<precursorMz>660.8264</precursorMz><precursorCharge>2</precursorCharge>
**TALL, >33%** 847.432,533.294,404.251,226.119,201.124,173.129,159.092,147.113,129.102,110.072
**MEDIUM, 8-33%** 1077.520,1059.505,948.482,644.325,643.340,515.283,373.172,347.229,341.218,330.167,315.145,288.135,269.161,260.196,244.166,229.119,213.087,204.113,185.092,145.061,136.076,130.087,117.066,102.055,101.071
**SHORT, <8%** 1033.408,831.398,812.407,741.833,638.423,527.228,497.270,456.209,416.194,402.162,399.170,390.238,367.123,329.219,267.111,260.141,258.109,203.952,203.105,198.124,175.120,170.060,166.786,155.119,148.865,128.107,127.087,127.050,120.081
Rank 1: (+43.01)-TVETWQEGSLK - 0.99
Modified residues: carbamylation on the N-terminus | Explained intensity: 74% | Bonds covered: 9 of 10 | Protein match: Glutathione S-transferase P (GSTP1, P09211) | Position in protein: 35-45 | Protein's organism: Homo sapiens | Neutral mass: 1319.638 Da | Residues the ladder does not order: W5-Q6
Identified fragments: 147.11 (y1 +K) | 260.20 (y2 +L) | 347.23 (y3 +S) | 404.25 (y4 +G) | 533.29 (y5 +E) | 847.43 (y7 +WQ) | 948.48 (y8 +T) | 1077.52 (y9 +E) | 145.06 (b1 +(+43.01)-T) | 373.17 (b3 +VE) | 129.10 (y1-18) | 130.09 (y1-17) | 329.22 (y3-18) | 515.28 (y5-18) | 643.34 (y6-18) | 644.33 (y6-17) | 1059.51 (y9-18) | 226.12 (b2-18) | 456.21 (b4-18) | 117.07 (a1) | 173.13 (internal-SL-28) | 201.12 (internal-SL) | 229.12 (internal-VE) | 258.11 (internal-QE) | 260.14 (internal-TW-28) | 288.14 (internal-TW) | 315.15 (internal-WQ) | 330.17 (internal-VET) | 402.16 (internal-QEGS) | 416.19 (internal-TWQ) | 101.07 (Q immonium) | 102.06 (E immonium) | 159.09 (W immonium)

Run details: Derived from Homo sapiens. Conditions of this sample: clinical group: histologically normal; time: adult; material: monocytes; extract: basic reversed-phase peptide fractionation; method: basic reversed-phase fractionation, LTQ Orbitrap Velos; fraction: 22. The fragmentation method was HCD.